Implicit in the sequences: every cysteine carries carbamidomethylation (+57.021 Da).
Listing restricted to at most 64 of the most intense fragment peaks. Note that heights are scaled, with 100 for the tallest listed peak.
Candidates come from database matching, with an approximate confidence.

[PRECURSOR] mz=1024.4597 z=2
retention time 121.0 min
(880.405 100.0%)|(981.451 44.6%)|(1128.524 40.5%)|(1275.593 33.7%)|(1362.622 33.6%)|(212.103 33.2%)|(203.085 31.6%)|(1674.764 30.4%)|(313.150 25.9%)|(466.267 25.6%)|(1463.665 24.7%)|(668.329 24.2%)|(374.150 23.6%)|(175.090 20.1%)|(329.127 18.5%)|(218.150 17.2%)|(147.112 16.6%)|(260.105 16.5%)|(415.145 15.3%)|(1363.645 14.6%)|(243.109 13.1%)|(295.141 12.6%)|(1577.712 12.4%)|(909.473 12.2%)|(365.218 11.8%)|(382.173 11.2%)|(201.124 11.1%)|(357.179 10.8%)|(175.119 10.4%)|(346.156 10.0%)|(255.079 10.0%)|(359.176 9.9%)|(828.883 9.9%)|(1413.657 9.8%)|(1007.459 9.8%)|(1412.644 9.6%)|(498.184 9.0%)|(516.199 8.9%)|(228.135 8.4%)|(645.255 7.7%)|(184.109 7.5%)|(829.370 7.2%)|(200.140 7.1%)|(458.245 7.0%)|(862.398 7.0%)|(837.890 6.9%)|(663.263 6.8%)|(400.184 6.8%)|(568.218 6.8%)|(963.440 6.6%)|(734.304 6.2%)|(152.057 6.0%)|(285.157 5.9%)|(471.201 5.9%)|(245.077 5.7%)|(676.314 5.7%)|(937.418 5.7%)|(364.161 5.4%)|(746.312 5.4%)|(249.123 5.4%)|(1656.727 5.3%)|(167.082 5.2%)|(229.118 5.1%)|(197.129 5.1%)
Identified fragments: 147.11: y1; 218.15: y2; 365.22: y3; 466.27: y4; 668.33: y6; 880.41: y8; 981.45: y9; 1128.52: y10; 1275.59: y11; 1362.62: y12; 1463.67: y13; 1577.71: y14; 1674.76: y15; 837.89: y15++; 203.09: b2; 260.11: b3; 374.15: b4; 471.20: b5; 200.14: y2-H2O; 201.12: y2-NH3; 862.40: y8-H2O; 963.44: y9-H2O; 828.88: y15-H2O++; 829.37: y15-NH3++; 568.22: b6-NH3; 175.09: a2; 346.16: a4; 184.11: internal-NP-CO; 212.10: internal-NP; 243.11: internal-AGN; 249.12: internal-FT; 295.14: internal-PNT-H2O; 313.15: internal-PNT; 400.18: internal-PNTS; 415.15: internal-PDSD; 663.26: internal-PDSDTF
Proposed sequence: MAGNPNTSFFTPDSDTFAK
Confidence: 0.99
Other possibilities: -
Formula: C90H130N22O31S
Mass error: +2.7 ppm
Share of listed intensity explained: 75%
Taxon: Caenorhabditis elegans
Stretches of unproven order: M1-A2, P12-D13, S14-D15

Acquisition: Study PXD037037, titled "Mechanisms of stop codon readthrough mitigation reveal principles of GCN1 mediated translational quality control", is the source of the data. Species in the dataset: Caenorhabditis elegans and Homo sapiens. Peptides were produced with trypsin as the protease. Acquisition: HCD on Q Exactive HF.